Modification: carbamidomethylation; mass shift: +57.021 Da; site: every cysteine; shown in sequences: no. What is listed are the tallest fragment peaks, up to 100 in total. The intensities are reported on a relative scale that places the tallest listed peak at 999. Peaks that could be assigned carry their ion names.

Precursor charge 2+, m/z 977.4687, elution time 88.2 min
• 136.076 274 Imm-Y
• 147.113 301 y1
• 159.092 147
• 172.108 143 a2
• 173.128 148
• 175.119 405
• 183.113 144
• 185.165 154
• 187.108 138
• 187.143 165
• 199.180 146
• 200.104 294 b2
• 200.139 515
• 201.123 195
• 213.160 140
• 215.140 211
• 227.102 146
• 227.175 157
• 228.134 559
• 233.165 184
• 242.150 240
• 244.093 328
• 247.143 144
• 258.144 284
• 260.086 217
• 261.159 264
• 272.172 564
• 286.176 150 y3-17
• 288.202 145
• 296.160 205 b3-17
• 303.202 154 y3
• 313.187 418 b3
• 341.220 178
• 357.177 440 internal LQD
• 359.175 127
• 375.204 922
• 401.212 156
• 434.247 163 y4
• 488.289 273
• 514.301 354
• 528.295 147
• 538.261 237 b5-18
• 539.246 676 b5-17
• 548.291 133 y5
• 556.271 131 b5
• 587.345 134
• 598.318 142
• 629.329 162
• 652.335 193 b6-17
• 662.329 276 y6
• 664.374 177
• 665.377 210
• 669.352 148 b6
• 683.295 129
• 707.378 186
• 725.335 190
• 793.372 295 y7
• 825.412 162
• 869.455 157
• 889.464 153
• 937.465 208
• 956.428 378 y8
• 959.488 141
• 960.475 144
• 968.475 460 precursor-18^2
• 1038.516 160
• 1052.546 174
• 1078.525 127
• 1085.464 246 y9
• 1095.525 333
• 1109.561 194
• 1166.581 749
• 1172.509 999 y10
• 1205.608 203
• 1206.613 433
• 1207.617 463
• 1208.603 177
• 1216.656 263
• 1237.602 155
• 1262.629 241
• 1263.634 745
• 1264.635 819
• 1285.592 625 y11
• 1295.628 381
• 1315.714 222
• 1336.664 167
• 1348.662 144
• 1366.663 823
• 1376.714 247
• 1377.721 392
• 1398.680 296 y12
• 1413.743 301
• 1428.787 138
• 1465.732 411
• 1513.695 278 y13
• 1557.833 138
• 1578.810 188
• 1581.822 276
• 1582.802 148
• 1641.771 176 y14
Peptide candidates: {"QALQDLLSEYMNNMGVK": "strong"}
Precursor error: -5.5 ppm
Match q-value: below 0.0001
Measured neutral mass: 1952.923 Da
Order not fixed by the main ion series: Q1-A2, G15-V16

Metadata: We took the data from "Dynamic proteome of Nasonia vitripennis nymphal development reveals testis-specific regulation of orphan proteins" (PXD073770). Sample species: Nasonia vitripennis. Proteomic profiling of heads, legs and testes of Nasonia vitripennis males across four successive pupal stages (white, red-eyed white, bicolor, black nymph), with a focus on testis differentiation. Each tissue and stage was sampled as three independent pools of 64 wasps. Digestion: trypsin. Data acquired on Q Exactive HF.